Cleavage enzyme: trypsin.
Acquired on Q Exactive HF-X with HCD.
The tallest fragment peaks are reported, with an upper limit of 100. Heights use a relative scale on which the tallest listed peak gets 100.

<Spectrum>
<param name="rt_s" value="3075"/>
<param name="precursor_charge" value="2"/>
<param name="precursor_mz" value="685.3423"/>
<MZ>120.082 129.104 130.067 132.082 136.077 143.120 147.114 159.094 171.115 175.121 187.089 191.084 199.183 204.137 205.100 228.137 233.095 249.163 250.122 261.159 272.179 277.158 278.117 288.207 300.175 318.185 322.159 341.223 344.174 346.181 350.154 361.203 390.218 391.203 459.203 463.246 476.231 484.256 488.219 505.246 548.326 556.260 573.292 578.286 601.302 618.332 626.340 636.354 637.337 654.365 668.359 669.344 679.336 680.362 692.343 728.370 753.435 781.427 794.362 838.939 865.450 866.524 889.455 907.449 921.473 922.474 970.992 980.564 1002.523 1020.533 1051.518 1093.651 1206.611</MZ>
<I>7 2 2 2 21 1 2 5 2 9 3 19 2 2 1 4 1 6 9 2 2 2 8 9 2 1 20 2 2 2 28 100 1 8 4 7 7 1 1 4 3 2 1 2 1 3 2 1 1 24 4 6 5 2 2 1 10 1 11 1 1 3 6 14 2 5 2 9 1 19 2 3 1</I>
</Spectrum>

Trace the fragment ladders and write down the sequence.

Precursor: m/z 685.3423; charge: 2+; neutral mass: 1368.670 Da.

For the y series, read from the C-terminus and start from water plus a proton (19.018):
y1 147.114: +128.096 = K
y2 261.159: +114.045 = N
y 578.286: +317.127 = maybe M + W; order not shown
y 679.336: +101.050 = T
y 794.362: +115.026 = D
y 907.449: +113.087 = L/I
y 1020.533: +113.084 = L/I
y 1206.611: +186.078 = W
Step from the last y ion to MH+: 163.07 = Y

These steps get as far as YWLLDT[317.127]NK, leaving the gaps open. L stands for leucine or isoleucine, which have the same mass.

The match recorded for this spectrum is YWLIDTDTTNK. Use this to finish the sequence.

Gap 317.127 -> DTT (317.122)
Calculated mass 1368.656 Da; observed 1368.670 Da.

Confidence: 99%
Peak identities:
| m/z | ion |
|---|---|
| 147.114 | y1 |
| 261.159 | y2 |
| 578.286 | y5 |
| 679.336 | y6 |
| 794.362 | y7 |
| 907.449 | y8 |
| 1020.533 | y9 |
| 1206.611 | y10 |
| 350.154 | b2 |
| 129.104 | y1-H2O |
| 1002.523 | y9-H2O |
| 322.159 | a2 |
| 136.077 | imm Y |
| 159.094 | imm W |